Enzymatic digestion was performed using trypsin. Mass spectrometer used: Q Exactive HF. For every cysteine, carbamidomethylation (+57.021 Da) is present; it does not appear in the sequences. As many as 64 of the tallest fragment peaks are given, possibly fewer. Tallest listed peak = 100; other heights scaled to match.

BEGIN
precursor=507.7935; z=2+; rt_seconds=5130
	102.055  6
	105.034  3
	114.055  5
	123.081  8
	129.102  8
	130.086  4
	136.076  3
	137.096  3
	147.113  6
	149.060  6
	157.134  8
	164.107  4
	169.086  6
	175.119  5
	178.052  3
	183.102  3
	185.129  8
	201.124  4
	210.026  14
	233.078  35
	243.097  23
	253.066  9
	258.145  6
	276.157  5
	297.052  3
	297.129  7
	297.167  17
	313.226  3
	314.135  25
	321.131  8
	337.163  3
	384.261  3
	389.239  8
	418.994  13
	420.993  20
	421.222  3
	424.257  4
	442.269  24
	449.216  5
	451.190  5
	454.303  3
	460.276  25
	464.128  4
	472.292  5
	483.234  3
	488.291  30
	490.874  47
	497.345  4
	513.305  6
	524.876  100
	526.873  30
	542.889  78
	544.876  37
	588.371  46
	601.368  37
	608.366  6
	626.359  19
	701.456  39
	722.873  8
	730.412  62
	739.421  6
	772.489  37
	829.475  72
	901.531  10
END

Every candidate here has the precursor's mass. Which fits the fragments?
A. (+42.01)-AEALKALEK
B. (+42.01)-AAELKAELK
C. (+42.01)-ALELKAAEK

A, i.e. (+42.01)-AEALKALEK. Matched b and y ion counts: 13 for A, 9 for B and 5 for C.

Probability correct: 99%
Fragment assignments: 588.37 y5 | 701.46 y6 | 772.49 y7 | 460.28 y4 | 314.14 b3 | 442.27 y4-18 | 243.10 b2 | 626.36 b6 | 901.53 y8 | 389.24 y3 | 129.10 y1-18 | 147.11 y1 | 258.15 y2-18 | 102.06 immonium E | 739.42 b7 | 114.06 b1 | 276.16 y2 | 130.09 y1-17 | 384.26 int ALKA | 313.23 int ALK